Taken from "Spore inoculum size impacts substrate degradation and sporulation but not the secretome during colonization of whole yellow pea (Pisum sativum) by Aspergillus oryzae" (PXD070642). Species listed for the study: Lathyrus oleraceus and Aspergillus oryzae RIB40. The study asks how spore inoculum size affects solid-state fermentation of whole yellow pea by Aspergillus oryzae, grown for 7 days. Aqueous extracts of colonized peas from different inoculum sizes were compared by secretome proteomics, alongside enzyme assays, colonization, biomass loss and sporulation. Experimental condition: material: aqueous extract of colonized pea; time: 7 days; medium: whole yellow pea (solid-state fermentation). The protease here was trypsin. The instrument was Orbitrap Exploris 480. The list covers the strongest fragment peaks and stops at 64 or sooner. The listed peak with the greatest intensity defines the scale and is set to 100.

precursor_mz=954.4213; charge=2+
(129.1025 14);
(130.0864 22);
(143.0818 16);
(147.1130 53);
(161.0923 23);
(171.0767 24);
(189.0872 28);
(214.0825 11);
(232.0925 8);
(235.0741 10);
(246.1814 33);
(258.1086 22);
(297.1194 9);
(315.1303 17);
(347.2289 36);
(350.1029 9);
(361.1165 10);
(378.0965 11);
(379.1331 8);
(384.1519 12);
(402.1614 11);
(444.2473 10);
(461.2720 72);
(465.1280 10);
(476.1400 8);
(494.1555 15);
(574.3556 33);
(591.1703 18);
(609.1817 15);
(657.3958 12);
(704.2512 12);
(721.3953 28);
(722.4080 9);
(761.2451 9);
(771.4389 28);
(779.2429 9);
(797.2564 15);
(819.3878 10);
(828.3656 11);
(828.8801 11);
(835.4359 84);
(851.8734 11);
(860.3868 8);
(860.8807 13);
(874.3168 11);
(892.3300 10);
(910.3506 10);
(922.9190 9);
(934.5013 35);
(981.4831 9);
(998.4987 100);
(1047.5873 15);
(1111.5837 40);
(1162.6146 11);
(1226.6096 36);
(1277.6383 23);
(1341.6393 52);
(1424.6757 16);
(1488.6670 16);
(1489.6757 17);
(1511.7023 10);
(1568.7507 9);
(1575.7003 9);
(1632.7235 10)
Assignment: STSGSM(ox)DDLYNM(ox)INTVK
Certainty: 0.99
Modified residues: oxidation on M6 and oxidation on M12
Monoisotopic mass: 1906.8288 Da
Matched intensity: 83%
Observed mass: 1906.828 Da
Ion assignments:
(129.1025 14) (y1-H2O);
(130.0864 22) (y1-NH3);
(143.0818 16) (unassigned);
(147.1130 53) (y1);
(161.0923 23) (a2);
(171.0767 24) (b2-H2O);
(189.0872 28) (b2);
(214.0825 11) (internal SGS-H2O);
(232.0925 8) (internal SGS);
(235.0741 10) (internal SM(ox));
(246.1814 33) (y2);
(258.1086 22) (b3-H2O);
(297.1194 9) (unassigned);
(315.1303 17) (b4-H2O);
(347.2289 36) (y3);
(350.1029 9) (internal SM(ox)D);
(361.1165 10) (unassigned);
(378.0965 11) (internal M(ox)DD);
(379.1331 8) (unassigned);
(384.1519 12) (unassigned);
(402.1614 11) (b5-H2O);
(444.2473 10) (y4-NH3);
(461.2720 72) (y4);
(465.1280 10) (internal SM(ox)DD);
(476.1400 8) (unassigned);
(494.1555 15) (unassigned);
(574.3556 33) (y5);
(591.1703 18) (unassigned);
(609.1817 15) (unassigned);
(657.3958 12) (y6-CH4SO);
(704.2512 12) (unassigned);
(721.3953 28) (y6);
(722.4080 9) (unassigned);
(761.2451 9) (unassigned);
(771.4389 28) (y7-CH4SO);
(779.2429 9) (unassigned);
(797.2564 15) (b8);
(819.3878 10) (unassigned);
(828.3656 11) (unassigned);
(828.8801 11) (unassigned);
(835.4359 84) (y7);
(851.8734 11) (y15-NH3(2+));
(860.3868 8) (y15(2+));
(860.8807 13) (y15(2+)+i);
(874.3168 11) (unassigned);
(892.3300 10) (b9-H2O);
(910.3506 10) (b9);
(922.9190 9) (unassigned);
(934.5013 35) (y8-CH4SO);
(981.4831 9) (unassigned);
(998.4987 100) (y8);
(1047.5873 15) (y9-CH4SO);
(1111.5837 40) (y9);
(1162.6146 11) (y10-CH4SO);
(1226.6096 36) (y10);
(1277.6383 23) (y11-CH4SO);
(1341.6393 52) (y11);
(1424.6757 16) (y12-CH4SO);
(1488.6670 16) (y12);
(1489.6757 17) (y12+i);
(1511.7023 10) (y13-CH4SO);
(1568.7507 9) (unassigned);
(1575.7003 9) (y13);
(1632.7235 10) (y14)